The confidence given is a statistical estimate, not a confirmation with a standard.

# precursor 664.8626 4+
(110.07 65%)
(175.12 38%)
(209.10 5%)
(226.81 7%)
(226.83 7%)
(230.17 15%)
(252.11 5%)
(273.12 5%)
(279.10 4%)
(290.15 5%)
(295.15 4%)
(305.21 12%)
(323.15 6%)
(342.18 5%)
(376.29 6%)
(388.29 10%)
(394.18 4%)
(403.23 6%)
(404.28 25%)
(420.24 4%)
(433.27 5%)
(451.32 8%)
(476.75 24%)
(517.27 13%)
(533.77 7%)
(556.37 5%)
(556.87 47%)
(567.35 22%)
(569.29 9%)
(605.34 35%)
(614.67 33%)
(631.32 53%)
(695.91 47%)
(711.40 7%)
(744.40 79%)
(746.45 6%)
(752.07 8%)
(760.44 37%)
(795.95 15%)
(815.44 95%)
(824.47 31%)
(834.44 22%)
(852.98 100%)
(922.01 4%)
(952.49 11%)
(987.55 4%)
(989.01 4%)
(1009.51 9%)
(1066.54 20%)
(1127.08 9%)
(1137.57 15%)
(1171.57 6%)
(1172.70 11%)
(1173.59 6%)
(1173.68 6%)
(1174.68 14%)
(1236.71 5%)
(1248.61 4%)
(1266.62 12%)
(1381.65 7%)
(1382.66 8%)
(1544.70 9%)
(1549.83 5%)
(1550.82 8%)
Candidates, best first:
1. [TMTpro]-VYLK[TMTpro]YDEAGGHAINNIDR	99%
PTMs: a TMTpro tag on the N-terminus and a TMTpro tag on K4; Molecular formula: C106[13C]14H188N28[15N]4O35; Theoretical neutral mass: 2655.4266 Da; Mass error: -2.0 ppm; Matched intensity: 82%; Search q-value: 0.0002; From protein: Small ribosomal subunit protein uS8 (rpsH, Q6MJ26); Protein positions: 59-76; Organism: Bdellovibrio bacteriovorus; Neutral mass: 2655.421 Da
Fragment annotation:
mz,ion
110.07,immonium H
175.12,y1
209.10,HA internal
252.11,GGH internal
273.12,y2-NH3
279.10,YD internal
290.15,y2
305.21,tag ion
323.15,AGGH internal
342.18,INN internal
376.29,a1
403.23,y3
404.28,b1
476.75,y8++
517.27,y4
533.77,y10++
556.87,b4++
567.35,b2
569.29,y11++
614.67,b11+++
631.32,y5
695.91,b6++
711.40,K[TMTpro]YD internal
744.40,y6
752.07,b15+++
760.44,b7++
795.95,b8++
815.44,y7
824.47,b9++
852.98,b10++
952.49,y8
989.01,y15++
1009.51,y9
1066.54,y10
1127.08,y17++
1137.57,y11
1248.61,y12-H2O
1266.62,y12
1381.65,y13
1382.66,y13 M+1
1544.70,y14

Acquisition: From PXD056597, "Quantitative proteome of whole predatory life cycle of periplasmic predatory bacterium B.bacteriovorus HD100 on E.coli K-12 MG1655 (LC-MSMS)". Sample from Bdellovibrio bacteriovorus HD100. Experimental condition: strain: HD100 and K-12 MG1655; material: cell pellet; genotype: wild type; medium: Ca/HEPES buffer. The protease used was trypsin. Run on Orbitrap Fusion Lumos.